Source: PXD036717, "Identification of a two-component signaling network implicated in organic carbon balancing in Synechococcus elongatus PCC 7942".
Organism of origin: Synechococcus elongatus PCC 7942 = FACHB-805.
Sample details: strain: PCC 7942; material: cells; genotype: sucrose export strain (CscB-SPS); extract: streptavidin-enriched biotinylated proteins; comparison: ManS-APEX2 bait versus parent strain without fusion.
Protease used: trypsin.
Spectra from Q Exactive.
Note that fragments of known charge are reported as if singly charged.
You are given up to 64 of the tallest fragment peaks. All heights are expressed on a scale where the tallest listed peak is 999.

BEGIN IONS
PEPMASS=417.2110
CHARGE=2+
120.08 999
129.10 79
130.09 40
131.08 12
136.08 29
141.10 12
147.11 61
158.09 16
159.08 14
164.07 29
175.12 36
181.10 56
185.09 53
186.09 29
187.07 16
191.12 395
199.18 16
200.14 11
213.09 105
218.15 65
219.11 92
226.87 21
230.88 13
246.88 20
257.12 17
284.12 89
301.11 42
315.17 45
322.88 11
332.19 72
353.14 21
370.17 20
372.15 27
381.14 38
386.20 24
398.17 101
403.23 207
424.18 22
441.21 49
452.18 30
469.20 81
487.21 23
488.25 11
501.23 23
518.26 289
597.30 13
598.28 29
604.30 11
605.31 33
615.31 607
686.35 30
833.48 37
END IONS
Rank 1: FAPDANAK
Chance of being right: 99%
Elemental formula: C37H56N10O12; Monoisotopic mass: 832.4079 Da; Neutral mass: 832.407 Da; Order not fixed by the main ion series: none
Peak assignments:
y1 147.11
y2 218.15
y3 332.19
y4 403.23
y5 518.26
y6 615.31
y7 686.35
b2 219.11
y1-H2O 129.10
y1-NH3 130.09
y2-H2O 200.14
y3-NH3 315.17
y4-NH3 386.20
y5-NH3 501.23
y6-H2O 597.30
y6-NH3 598.28
a2 191.12
int AN-CO 158.09
int DA-CO 159.08
int PD-CO 185.09
int AN 186.09
int DA 187.07
int PD 213.09
int ANA 257.12
int APD 284.12
int DAN 301.11
int DANA 372.15
int PDAN 398.17
int PDANA 469.20
imm F 120.08